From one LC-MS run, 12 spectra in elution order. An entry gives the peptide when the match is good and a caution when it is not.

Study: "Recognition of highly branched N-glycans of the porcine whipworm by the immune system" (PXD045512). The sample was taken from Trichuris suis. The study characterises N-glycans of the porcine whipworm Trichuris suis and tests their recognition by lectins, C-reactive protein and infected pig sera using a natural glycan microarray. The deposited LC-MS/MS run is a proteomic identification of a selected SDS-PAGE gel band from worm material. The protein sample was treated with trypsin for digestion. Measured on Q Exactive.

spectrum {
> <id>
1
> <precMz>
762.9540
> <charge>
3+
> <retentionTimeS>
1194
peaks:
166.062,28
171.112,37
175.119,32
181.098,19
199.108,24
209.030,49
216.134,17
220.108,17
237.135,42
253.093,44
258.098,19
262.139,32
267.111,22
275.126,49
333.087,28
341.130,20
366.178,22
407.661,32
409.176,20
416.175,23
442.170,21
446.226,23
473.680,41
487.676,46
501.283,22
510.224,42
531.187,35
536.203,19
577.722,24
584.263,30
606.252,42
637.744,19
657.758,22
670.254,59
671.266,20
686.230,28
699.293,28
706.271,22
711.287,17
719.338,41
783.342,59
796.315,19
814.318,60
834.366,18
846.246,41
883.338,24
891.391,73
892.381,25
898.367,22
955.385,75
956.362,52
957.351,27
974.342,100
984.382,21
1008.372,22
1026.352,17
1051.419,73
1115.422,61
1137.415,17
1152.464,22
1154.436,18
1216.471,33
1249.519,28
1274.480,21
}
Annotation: -
Best candidate: no reliable match

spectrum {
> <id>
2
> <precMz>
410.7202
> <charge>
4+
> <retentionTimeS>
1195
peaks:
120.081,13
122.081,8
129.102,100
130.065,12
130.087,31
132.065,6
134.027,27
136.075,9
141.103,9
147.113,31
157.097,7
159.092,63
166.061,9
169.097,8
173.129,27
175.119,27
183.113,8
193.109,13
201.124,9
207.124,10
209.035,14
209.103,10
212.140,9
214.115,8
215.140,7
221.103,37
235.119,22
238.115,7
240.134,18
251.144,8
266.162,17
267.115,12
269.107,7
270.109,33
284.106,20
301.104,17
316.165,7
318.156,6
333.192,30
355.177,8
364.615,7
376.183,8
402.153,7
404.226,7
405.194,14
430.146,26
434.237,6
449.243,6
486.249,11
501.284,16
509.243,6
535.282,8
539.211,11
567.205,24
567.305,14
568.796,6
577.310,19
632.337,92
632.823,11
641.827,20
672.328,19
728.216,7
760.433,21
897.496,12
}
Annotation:
175.119 → y_1
333.192 → y_3
434.237 → y_4
535.282 → y_5
632.337 → y_6
760.433 → y_7
897.496 → y_8
449.243 → y_8²⁺
577.310 → y_11²⁺
641.827 → y_12²⁺
157.097 → b_2
486.249 → b_5
316.165 → y_3-NH3
568.796 → y_11-NH3²⁺
632.823 → y_12-H2O²⁺
129.102 → a_2
Best candidate: VGSLENAAHKPTTTGR picked at isotope +1
Conf.: secure
Stretches of unproven order: V1-G2, S3-L4, N6-A8, T14-G15

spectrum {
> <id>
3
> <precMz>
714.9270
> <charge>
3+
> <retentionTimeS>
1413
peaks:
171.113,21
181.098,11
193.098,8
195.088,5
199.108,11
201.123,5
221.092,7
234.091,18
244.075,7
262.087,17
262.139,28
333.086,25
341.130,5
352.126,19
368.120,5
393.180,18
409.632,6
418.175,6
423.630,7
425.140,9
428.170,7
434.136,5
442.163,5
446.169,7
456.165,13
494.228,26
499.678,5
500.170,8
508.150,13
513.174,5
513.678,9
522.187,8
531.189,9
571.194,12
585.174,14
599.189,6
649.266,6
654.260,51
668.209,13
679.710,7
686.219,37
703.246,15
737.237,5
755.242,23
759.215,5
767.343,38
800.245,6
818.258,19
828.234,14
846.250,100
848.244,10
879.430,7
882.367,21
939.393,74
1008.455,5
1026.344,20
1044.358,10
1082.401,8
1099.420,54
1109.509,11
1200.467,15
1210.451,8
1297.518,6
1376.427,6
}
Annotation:
262.139 → y_2
393.180 → y_3
494.228 → y_4
654.260 → y_5
767.343 → y_6
882.367 → y_7
939.393 → y_8
1099.420 → y_9
1200.467 → y_10
1297.518 → y_11
649.266 → y_11²⁺
262.087 → b_2
456.165 → b_4
571.194 → b_5
686.219 → b_6
846.250 → b_7
423.630 → b_7²⁺
1044.358 → b_9
1376.427 → b_12
1082.401 → y_9-NH3
244.075 → b_2-H2O
668.209 → b_6-H2O
828.234 → b_7-H2O
1026.344 → b_9-H2O
513.678 → b_9-H2O²⁺
679.710 → b_12-H2O²⁺
234.091 → a_2
428.170 → a_4
818.258 → a_7
171.113 → internal PT-CO
181.098 → internal PT-H2O
195.088 → internal GH
199.108 → internal PT
333.086 → internal C[Carbamidomethyl]GD
368.120 → internal HDD
425.140 → internal GHDD
434.136 → internal TC[Carbamidomethyl]GD
446.169 → internal C[Carbamidomethyl]GDI
508.150 → internal C[Carbamidomethyl]TMD
531.189 → internal PTC[Carbamidomethyl]GD
Best candidate: SC[Propionamide]GHDDC[Carbamidomethyl]PTC[Carbamidomethyl]GDIC[Carbamidomethyl]TMDK
Conf.: favoured

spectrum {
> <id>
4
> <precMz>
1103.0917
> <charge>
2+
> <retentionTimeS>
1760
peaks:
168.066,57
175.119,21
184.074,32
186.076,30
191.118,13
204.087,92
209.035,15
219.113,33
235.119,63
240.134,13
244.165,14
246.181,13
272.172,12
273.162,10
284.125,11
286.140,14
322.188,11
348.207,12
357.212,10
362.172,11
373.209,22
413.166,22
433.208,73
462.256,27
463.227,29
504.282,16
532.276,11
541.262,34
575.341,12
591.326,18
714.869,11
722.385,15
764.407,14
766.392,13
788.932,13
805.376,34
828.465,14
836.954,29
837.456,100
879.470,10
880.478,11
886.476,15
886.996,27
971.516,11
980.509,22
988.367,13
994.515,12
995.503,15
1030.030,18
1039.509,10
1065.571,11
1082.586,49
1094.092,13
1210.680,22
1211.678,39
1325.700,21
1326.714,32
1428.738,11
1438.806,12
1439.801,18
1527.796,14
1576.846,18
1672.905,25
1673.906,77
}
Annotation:
246.181 → y_2
462.256 → y_4
575.341 → y_5
1082.586 → y_10
1210.680 → y_11
1325.700 → y_12
1672.905 → y_15
836.954 → y_15²⁺
219.113 → b_2
433.208 → b_4
532.276 → b_5
766.392 → b_7
879.470 → b_8
357.212 → y_3-H2O
191.118 → a_2
504.282 → a_5
286.140 → internal AVD
463.227 → internal PHID
591.326 → internal PHIDK
837.456 → y_15²⁺ iso1
880.478 → b_8 iso1
1211.678 → y_11 iso1
1326.714 → y_12 iso1
1673.906 → y_15 iso1
Best candidate: FAVDVPHIDKPVSSHLSEVK picked at isotope +1
Conf.: secure
Stretches of unproven order: F1-A2, V3-D4, P6-H7, P11-H15, S17-E18, V19-K20

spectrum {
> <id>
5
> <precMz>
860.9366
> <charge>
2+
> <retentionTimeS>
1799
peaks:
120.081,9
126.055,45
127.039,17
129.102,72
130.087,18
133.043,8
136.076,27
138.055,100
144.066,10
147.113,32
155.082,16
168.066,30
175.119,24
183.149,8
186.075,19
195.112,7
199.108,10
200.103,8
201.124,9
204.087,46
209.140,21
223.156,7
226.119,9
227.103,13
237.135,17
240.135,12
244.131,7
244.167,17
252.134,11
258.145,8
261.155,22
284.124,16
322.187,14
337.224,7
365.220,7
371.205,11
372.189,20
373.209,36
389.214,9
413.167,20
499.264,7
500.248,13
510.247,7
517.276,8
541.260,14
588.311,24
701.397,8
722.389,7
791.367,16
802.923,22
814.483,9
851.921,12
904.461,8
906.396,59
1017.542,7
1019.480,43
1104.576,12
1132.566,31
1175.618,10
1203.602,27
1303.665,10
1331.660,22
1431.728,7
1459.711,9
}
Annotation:
147.113 → y_1
261.155 → y_2
389.214 → y_3
517.276 → y_4
588.311 → y_5
701.397 → y_6
814.483 → y_7
802.923 → y_13²⁺
499.264 → b_4
791.367 → b_6
906.396 → b_7
1019.480 → b_8
510.247 → b_8²⁺
1132.566 → b_9
1203.602 → b_10
1331.660 → b_11
1459.711 → b_12
129.102 → y_1-H2O
130.087 → y_1-NH3
244.131 → y_2-NH3
371.205 → y_3-H2O
372.189 → y_3-NH3
500.248 → y_4-NH3
201.124 → a_2
1104.576 → a_9
1303.665 → a_11
1431.728 → a_12
851.921 → parent-NH3²⁺
136.076 → imm Y
Best candidate: DIRNEYDIIAQQNK picked at isotope +1
Conf.: secure
Stretches of unproven order: I2-N4, E5-Y6

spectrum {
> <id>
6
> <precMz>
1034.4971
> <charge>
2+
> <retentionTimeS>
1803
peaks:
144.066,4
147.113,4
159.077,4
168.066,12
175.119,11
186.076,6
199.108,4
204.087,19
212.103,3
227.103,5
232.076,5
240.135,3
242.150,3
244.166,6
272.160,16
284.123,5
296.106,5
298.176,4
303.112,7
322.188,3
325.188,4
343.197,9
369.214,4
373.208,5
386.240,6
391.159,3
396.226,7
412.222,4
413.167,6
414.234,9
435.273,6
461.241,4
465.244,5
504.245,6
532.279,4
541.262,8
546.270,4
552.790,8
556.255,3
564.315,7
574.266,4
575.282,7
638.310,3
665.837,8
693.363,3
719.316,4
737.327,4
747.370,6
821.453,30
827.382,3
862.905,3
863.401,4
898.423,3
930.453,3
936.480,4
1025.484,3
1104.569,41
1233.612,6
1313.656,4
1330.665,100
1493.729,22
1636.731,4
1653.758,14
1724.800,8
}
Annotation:
175.119 → y_1
435.273 → y_3
564.315 → y_4
693.363 → y_5
821.453 → y_6
936.480 → y_7
1104.569 → y_9
552.790 → y_9²⁺
1233.612 → y_10
1330.665 → y_11
665.837 → y_11²⁺
1493.729 → y_12
747.370 → y_12²⁺
1653.758 → y_13
827.382 → y_13²⁺
1724.800 → y_14
862.905 → y_14²⁺
898.423 → y_15²⁺
159.077 → b_2
272.160 → b_3
343.197 → b_4
414.234 → b_5
574.266 → b_6
737.327 → b_7
1636.731 → y_13-NH3
325.188 → b_4-H2O
396.226 → b_5-H2O
556.255 → b_6-H2O
719.316 → b_7-H2O
244.166 → a_3
386.240 → a_5
546.270 → a_6
1025.484 → parent-NH3²⁺
199.108 → internal PE-CO
227.103 → internal PE
232.076 → internal AC[Carbamidomethyl]
242.150 → internal GLA
284.123 → internal PAD
303.112 → internal AAC[Carbamidomethyl]
412.222 → internal PADK
413.167 → internal EPAD
541.262 → internal PADKE
863.401 → y_14²⁺ iso1
Best candidate: TGLAAC[Carbamidomethyl]YPEPADKEEFIR picked at isotope +1
Conf.: secure
Stretches of unproven order: T1-G2, P10-A11, F16-I17

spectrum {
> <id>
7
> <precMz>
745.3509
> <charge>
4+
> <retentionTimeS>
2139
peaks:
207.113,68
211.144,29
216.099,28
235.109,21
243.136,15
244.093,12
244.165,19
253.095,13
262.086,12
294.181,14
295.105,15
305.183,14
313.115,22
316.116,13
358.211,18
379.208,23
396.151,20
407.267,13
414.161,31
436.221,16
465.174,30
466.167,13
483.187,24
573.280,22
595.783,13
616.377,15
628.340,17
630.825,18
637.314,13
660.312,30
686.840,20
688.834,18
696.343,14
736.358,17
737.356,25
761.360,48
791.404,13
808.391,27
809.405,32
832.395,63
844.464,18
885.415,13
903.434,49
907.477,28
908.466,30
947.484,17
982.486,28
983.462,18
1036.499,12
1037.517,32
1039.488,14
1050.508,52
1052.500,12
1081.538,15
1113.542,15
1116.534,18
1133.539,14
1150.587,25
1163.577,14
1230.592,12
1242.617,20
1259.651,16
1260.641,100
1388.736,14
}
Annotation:
305.183 → y_3
436.221 → y_4
573.280 → y_5
660.312 → y_6
761.360 → y_7
832.395 → y_8
903.434 → y_9
1050.508 → y_10
1163.577 → y_11
1260.641 → y_12
630.825 → y_12²⁺
1388.736 → y_13
982.486 → y_18²⁺
885.415 → y_9-H2O
1242.617 → y_12-H2O
313.115 → b_3-H2O
414.161 → b_4-H2O
316.116 → internal EDA
358.211 → internal PIF
Best candidate: ESNTSFSFNM[Oxidation]EDALKPIFAATSHMSAK picked at isotope +1
Conf.: probable
Alternatives: ESNTSFSFN[Deamidated]M[Oxidation]EDALKPIFAATSHMSAK (outside chance)
A deamidated peptide is hard to tell from a heavier isotope of the unmodified one.
Stretches of unproven order: E1-N9, M10-L14, S25-K27

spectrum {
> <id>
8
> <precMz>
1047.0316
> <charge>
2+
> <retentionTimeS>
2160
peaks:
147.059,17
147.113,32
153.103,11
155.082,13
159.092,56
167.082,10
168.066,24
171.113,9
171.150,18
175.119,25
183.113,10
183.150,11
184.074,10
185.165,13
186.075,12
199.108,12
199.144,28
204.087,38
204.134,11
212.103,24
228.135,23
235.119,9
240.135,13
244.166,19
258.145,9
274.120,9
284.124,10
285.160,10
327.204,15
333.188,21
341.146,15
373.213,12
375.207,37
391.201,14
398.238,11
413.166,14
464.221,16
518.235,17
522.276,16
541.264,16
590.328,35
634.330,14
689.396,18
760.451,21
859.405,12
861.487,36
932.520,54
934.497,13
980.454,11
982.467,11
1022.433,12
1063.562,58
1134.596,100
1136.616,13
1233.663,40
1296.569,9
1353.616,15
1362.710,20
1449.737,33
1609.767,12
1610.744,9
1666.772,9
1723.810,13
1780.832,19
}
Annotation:
175.119 → y_1
333.188 → y_3
590.328 → y_6
689.396 → y_7
861.487 → y_9
932.520 → y_10
1063.562 → y_11
1134.596 → y_12
1233.663 → y_13
1362.710 → y_14
1449.737 → y_15
1609.767 → y_16
1666.772 → y_17
1723.810 → y_18
1780.832 → y_19
199.144 → b_2
859.405 → b_9
171.150 → a_2
171.113 → internal LG
228.135 → internal LGG
240.135 → internal AVS-H2O
258.145 → internal AVS
274.120 → internal AMA
327.204 → internal VLGG
Best candidate: VVLGGGC[Carbamidomethyl]SEVAMATAVSAVASR picked at isotope +1
Conf.: secure
Stretches of unproven order: T14-A15, S17-V19, A20-S21

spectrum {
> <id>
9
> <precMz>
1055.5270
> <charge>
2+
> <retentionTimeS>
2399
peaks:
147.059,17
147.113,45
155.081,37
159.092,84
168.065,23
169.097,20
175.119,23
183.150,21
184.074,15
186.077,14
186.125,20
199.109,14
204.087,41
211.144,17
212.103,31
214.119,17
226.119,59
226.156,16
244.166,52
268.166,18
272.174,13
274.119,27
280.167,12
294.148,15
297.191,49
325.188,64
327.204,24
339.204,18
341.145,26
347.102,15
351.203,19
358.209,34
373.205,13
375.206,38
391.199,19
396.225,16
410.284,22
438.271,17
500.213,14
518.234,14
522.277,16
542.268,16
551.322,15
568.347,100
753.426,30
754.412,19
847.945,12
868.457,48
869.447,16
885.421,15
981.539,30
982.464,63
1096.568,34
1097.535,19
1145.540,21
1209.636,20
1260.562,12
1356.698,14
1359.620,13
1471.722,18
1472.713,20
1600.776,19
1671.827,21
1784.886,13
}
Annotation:
147.113 → y_1
351.203 → y_3
1260.562 → y_10
1359.620 → y_11
1472.713 → y_12
391.199 → b_3
1471.722 → b_12
186.125 → y_2-H2O
982.464 → y_16-NH3²⁺
1096.568 → b_9-NH3
159.092 → imm W
Best candidate: KFDVFIVYTDNETWFGK picked at isotope +1
Conf.: favoured

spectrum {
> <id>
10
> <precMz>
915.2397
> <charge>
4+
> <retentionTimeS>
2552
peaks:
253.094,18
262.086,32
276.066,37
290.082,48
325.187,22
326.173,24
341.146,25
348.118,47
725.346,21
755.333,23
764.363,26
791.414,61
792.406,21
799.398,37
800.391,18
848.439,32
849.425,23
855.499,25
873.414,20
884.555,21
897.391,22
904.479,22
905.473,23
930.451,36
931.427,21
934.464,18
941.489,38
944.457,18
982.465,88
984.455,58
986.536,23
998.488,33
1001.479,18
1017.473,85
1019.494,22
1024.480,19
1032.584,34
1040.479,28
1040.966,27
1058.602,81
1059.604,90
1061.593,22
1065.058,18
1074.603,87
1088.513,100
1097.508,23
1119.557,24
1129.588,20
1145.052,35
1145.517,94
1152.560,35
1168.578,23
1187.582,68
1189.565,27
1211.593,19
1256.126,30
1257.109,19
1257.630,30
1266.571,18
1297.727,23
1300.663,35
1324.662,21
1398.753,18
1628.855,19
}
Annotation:
799.398 → y_6
930.451 → y_7
1017.473 → y_8
1088.513 → y_9
1187.582 → y_10
1300.663 → y_11
1256.126 → y_22²⁺
1032.584 → b_9
1065.058 → b_19²⁺
326.173 → internal DLP
Best candidate: LKPHLLSQDLPDDWDKGAVKVLVASMFNDYLK picked at isotope +2
Conf.: probable
Stretches of unproven order: L1-D9, P11-V19, K20-V21, F27-K32

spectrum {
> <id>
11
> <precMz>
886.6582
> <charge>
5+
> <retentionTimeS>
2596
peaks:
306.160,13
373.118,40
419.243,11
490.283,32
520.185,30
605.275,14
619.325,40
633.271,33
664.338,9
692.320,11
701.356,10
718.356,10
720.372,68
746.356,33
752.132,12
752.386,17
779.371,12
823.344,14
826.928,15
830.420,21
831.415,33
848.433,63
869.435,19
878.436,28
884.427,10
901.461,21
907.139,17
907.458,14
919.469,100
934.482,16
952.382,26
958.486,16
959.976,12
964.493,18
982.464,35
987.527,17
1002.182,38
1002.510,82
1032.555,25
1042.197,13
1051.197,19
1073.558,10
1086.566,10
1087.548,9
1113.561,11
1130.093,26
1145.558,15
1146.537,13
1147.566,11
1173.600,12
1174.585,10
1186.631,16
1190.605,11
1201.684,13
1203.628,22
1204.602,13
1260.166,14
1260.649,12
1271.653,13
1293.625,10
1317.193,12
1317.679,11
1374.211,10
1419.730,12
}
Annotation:
306.160 → y_2
419.243 → y_3
490.283 → y_4
619.325 → y_5
720.372 → y_6
848.433 → y_7
919.469 → y_8
1032.555 → y_9
1190.605 → y_21²⁺
830.420 → y_7-H2O
901.461 → y_8-H2O
373.118 → internal PC[Carbamidomethyl]D
520.185 → internal PC[Carbamidomethyl]DF
633.271 → internal PC[Carbamidomethyl]DFI
746.356 → internal PC[Carbamidomethyl]DFIL
Best candidate: MIPC[Carbamidomethyl]DFILPIETHNPIRN[Deamidated]GLHHEILTANFLAQTEALMR picked at isotope +2
Conf.: favoured
Alternatives: MIPC[Carbamidomethyl]DFILPIETHNPIRNGLHHEILTAN[Deamidated]FLAQTEALMR picked at isotope +2 (outside chance); MIPC[Carbamidomethyl]DFILPIETHNPIRNGLHHEILTANFLAQTEALMR picked at isotope +3 (outside chance)
A deamidated peptide is hard to tell from a heavier isotope of the unmodified one.

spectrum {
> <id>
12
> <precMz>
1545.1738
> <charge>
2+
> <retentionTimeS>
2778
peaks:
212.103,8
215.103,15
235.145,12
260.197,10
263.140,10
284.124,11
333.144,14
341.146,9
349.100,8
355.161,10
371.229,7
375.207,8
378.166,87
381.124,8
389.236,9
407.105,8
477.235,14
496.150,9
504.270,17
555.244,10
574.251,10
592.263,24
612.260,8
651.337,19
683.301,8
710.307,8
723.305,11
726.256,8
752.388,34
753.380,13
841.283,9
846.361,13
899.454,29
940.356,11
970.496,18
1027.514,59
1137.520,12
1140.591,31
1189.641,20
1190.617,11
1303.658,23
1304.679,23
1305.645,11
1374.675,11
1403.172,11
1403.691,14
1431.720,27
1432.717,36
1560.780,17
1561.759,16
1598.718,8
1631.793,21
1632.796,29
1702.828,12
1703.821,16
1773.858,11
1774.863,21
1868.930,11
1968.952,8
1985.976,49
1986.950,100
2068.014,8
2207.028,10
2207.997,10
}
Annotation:
260.197 → y_2
389.236 → y_3
504.270 → y_4
651.337 → y_5
752.388 → y_6
899.454 → y_7
970.496 → y_8
1027.514 → y_9
1140.591 → y_10
1303.658 → y_11
1374.675 → y_12
1431.720 → y_13
1560.780 → y_14
1631.793 → y_15
1702.828 → y_16
1773.858 → y_17
1985.976 → y_19
215.103 → b_2
378.166 → b_3
477.235 → b_4
592.263 → b_5
723.305 → b_6
940.356 → b_8
371.229 → y_3-H2O
1968.952 → y_19-NH3
574.251 → b_5-H2O
235.145 → internal VY-CO
263.140 → internal VY
284.124 → internal PDA
349.100 → internal MC[Carbamidomethyl]G
355.161 → internal PDAA
381.124 → internal C[Carbamidomethyl]GY
407.105 → internal DMC[Carbamidomethyl]
555.244 → internal PDAAAE
1432.717 → y_13 iso1
1632.796 → y_15 iso1
1703.821 → y_16 iso1
1774.863 → y_17 iso1
Best candidate: DVYVDMC[Carbamidomethyl]GYPDAAAEGAYLGAFTFDELK picked at isotope +1
Conf.: secure
Stretches of unproven order: D1-V2, C7-G8, P10-D11, L27-K28